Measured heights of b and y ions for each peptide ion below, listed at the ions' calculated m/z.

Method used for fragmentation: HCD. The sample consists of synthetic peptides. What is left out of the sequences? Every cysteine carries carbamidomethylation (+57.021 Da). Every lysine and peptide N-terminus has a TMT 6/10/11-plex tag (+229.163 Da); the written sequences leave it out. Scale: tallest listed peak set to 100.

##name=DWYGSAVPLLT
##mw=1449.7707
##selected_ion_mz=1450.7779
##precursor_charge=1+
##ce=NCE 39
m/z  rel. int.  ion
233.150  3.00  y2
345.197  97.02  b1
443.286  2.00  y4
531.276  52.98  b2
694.340  33.01  b3
751.361  40.99  b4
838.393  100.00  b5
909.430  50.98  b6
1008.499  13.00  b7

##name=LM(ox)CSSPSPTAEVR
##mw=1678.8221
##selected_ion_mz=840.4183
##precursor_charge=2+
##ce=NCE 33
m/z  rel. int.  ion
175.119  49.00  y1
274.187  100.00  y2
343.254  52.98  b1
403.230  4.00  y3
474.267  5.00  y4
490.290  10.00  b2
650.320  5.00  b3
672.367  15.00  y6
737.352  8.00  b4
759.400  5.00  y7
824.384  24.00  b5
856.452  36.01  y8
943.484  13.00  y9
1008.469  13.00  b7
1030.516  15.00  y10
1190.547  14.00  y11
1206.570  2.00  b9
1277.607  3.00  b10
1337.582  5.00  y12
1406.649  9.00  b11
1505.718  2.00  b12

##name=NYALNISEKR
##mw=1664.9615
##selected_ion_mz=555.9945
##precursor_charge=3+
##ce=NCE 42
m/z  rel. int.  ion
175.119  66.21  y1
266.692  68.90  y2^2+
331.213  4.05  y3^2+
344.213  60.79  b1
374.729  5.40  y4^2+
431.271  5.40  y5^2+
488.293  8.11  y6^2+
507.276  78.37  b2
532.377  14.87  y2
544.835  6.76  y7^2+
578.314  100.00  b3
580.353  12.16  y8^2+
661.419  4.05  y3
661.885  14.87  y9^2+
691.398  47.29  b4
746.432  21.62  b9^2+
748.451  17.57  y4
805.441  45.95  b5
861.536  5.40  y5
918.525  6.76  b6
975.578  10.81  y6
1005.557  4.05  b7
1088.662  8.11  y7
1134.599  4.05  b8
1159.700  6.76  y8
1322.763  1.35  y9